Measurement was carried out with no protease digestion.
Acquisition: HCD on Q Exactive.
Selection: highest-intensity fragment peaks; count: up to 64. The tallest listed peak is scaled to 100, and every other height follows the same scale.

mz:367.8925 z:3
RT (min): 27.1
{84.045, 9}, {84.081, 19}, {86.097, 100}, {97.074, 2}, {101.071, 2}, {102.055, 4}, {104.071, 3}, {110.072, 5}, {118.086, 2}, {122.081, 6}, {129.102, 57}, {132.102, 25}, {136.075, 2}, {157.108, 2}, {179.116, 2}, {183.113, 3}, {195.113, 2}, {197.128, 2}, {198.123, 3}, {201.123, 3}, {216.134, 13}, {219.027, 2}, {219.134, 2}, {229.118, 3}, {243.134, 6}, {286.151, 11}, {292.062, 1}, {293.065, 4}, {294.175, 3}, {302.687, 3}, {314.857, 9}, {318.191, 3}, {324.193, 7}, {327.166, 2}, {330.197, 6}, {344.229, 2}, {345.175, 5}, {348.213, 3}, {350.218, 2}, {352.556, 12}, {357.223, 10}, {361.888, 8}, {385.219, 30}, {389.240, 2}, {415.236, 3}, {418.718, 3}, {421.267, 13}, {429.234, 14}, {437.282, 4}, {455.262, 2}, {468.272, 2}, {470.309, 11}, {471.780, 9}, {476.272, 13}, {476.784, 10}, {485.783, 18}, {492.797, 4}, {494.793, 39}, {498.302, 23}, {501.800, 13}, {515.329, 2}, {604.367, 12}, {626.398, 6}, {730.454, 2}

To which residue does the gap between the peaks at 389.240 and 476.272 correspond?
The gap equals 87.032 and corresponds to serine (S), which has a residue mass of 87.032.

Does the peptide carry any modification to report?
No, none.

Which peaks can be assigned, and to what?
84.045 [Imm-E-H2O] | 84.081 [Imm-K-NH3] | 86.097 [Imm-L/I] | 102.055 [Imm-E] | 132.102 [y1] | 198.123 [KS-H2O internal] | 201.123 [EV-CO internal] | 216.134 [KS internal] | 229.118 [EV internal] | 243.134 [y2-H2O] | 286.151 [b2] | 294.175 [y5-NH3++] | 302.687 [y5++] | 327.166 [SKE-H2O internal] | 344.229 [KSK internal] | 345.175 [SKE internal] | 348.213 [b6-H2O++] | 357.223 [b6++] | 361.888 [prec-H2O+++] | 385.219 [b3] | 389.240 [y3] | 421.267 [b7++] | 470.309 [a4] | 476.272 [y4] | 476.784 [b8-H2O++] | 485.783 [b8++] | 498.302 [b4] | 604.367 [y5] | 626.398 [b5]

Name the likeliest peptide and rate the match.
1. REVLKSKEL (confident, 99%)

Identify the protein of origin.
Bifunctional methylenetetrahydrofolate dehydrogenase/cyclohydrolase, mitochondrial (MTHFD2, P13995), residues 337 to 345.